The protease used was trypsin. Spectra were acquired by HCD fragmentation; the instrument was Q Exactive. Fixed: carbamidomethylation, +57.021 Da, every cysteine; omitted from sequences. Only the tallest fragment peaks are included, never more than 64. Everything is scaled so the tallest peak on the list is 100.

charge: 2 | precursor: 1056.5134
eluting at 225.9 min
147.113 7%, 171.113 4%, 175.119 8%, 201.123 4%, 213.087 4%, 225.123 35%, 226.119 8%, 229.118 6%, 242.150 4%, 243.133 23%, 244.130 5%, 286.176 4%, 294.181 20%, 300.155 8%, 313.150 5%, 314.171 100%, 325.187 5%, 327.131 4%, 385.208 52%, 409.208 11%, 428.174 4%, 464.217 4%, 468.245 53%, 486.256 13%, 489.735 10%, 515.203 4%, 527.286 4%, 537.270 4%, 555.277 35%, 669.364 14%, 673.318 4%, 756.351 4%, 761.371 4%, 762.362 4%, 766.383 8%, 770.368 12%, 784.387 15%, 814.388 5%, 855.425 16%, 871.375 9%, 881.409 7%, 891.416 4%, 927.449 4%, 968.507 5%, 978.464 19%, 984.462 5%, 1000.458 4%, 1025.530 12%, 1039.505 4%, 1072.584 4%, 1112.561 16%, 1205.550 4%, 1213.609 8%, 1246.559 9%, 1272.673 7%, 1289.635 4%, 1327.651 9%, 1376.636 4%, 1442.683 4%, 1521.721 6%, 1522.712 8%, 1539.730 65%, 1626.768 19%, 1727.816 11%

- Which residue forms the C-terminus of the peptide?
  Lysine (K)

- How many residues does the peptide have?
  Its length is 20 residues.

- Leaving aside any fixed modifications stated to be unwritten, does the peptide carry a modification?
  Yes. The peptide carries the following: acetylation on the N-terminus.

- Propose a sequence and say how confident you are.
  * (ac)-TVAATSPDNTSGLADIFDFK	99%

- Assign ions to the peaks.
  [(147.113, "y1"), (171.113, "internal VA"), (201.123, "internal DI-CO"), (213.087, "internal PD"), (225.123, "b2-H2O"), (226.119, "internal AAT-H2O"), (229.118, "internal DI"), (242.150, "internal VAA"), (243.133, "b2"), (244.130, "internal AAT"), (286.176, "a3"), (294.181, "y2"), (300.155, "internal LAD"), (314.171, "b3"), (327.131, "internal PDN"), (385.208, "b4"), (409.208, "y3"), (428.174, "internal PDNT"), (468.245, "b5-H2O"), (486.256, "b5"), (555.277, "b6-H2O"), (669.364, "y5"), (761.371, "y14-H2O(2+)"), (766.383, "y6-H2O"), (770.368, "y14(2+)"), (784.387, "y6"), (855.425, "y7"), (891.416, "y17-NH3(2+)"), (968.507, "y8"), (1000.458, "b10"), (1025.530, "y9"), (1112.561, "y10"), (1213.609, "y11"), (1327.651, "y12"), (1442.683, "y13"), (1521.721, "y14-H2O"), (1522.712, "y14-NH3"), (1539.730, "y14"), (1626.768, "y15"), (1727.816, "y16")]

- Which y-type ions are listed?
  y1, y2, y3, y5, y6, y7, y8, y9, y10, y11, y12, y13, y14, y15 and y16.

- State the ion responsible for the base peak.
  The ion b3 accounts for m/z 314.171: the first 3 residues (TVA), charge 1+.

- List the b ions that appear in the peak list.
  b2, b3, b4, b5 and b10.

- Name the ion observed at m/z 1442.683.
  The ion at m/z 1442.683 is y13, corresponding to the last 13 residues (DNTSGLADIFDFK), charge 1+.